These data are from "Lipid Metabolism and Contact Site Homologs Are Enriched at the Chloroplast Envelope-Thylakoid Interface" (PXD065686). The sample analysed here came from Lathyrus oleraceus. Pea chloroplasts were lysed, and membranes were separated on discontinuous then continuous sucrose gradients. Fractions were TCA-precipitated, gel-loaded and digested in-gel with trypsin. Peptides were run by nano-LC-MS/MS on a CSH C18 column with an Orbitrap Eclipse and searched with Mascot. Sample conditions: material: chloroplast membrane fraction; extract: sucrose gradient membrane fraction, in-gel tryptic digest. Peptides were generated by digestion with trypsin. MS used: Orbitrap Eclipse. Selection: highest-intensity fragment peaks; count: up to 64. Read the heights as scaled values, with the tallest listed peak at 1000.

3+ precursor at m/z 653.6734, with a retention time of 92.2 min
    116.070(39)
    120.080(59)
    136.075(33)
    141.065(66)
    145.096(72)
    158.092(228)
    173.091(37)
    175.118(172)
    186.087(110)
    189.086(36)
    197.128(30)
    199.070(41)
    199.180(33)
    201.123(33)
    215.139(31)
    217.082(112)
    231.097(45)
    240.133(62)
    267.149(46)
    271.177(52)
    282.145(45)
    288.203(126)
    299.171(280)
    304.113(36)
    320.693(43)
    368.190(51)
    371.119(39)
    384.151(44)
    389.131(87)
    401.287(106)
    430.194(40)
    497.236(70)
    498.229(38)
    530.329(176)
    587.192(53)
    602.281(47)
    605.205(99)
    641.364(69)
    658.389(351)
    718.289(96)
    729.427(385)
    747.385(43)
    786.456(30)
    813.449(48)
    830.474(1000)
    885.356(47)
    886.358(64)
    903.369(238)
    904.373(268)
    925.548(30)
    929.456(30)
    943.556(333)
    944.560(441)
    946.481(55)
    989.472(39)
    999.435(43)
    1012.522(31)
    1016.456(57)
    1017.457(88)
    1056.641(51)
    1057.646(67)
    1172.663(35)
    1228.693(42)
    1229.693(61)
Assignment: NALSESEGDIITAQELLR [99%]
Modified residues: none
Theoretical neutral mass: 1957.9956 Da
Precursor mass error: +1.4 ppm
Backbone bonds with an ion: 13 of 17
Taxon: Pisum sativum
Neutral mass: 1957.998 Da
Order not shown by the fragments: N1-A2, S4-S6, G8-D9
Peak labels:
830.47,y7
729.43,y6
658.39,y5
943.56,y8
299.17,b3
904.37,b9 iso1
903.37,b9
158.09,a2
530.33,y4
175.12,y1
288.20,y2
217.08,internal SE
186.09,b2
401.29,y3
389.13,internal SEGD
145.10,internal TA-CO
497.24,b5-H2O
641.36,y5-NH3
1057.65,y9 iso1
1229.69,y11 iso1
1016.46,b10
271.18,a3
1056.64,y9
368.19,b4-H2O
813.45,y7-NH3
602.28,b6
885.36,b9-H2O
282.15,b3-NH3
320.69,y5-H2O²⁺
999.44,b10-NH3
1228.69,y11
199.07,internal SE-H2O
430.19,internal TAQE
173.09,internal TA
189.09,internal SE-CO
304.11,internal SES
201.12,internal LS
215.14,internal IT
197.13,internal IT-H2O
925.55,y8-H2O